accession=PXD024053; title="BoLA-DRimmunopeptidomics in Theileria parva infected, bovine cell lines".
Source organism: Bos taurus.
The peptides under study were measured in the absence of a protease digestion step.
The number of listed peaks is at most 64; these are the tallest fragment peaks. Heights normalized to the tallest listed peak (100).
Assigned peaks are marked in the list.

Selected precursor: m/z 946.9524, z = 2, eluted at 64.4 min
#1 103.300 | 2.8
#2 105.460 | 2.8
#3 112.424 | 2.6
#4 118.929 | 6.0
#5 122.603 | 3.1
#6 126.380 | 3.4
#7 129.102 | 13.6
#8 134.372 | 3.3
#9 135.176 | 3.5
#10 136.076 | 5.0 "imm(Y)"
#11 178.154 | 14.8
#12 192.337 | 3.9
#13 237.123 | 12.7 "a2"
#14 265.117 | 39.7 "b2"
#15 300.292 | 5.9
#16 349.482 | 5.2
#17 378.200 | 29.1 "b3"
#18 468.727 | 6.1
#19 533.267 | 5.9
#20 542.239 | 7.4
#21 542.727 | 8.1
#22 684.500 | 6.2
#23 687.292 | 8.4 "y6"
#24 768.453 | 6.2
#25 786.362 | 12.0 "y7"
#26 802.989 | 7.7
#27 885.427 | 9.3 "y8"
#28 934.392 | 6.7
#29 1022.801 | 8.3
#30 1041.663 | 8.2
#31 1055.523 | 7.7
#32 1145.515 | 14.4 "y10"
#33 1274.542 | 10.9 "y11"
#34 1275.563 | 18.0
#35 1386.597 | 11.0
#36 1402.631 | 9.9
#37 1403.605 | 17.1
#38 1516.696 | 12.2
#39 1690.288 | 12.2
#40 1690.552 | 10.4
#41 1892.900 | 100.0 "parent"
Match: TYIIQEEMVVTEHVSD (99%)
Error: +1.5 ppm
Explained intensity: 50%
Bond coverage: 7 of 15
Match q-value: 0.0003
Source protein: Integral membrane protein 2C (ITM2C, A2VDN0)
Protein positions: 199-214
Taxon: Bos taurus
Precursor neutral mass: 1891.890 Da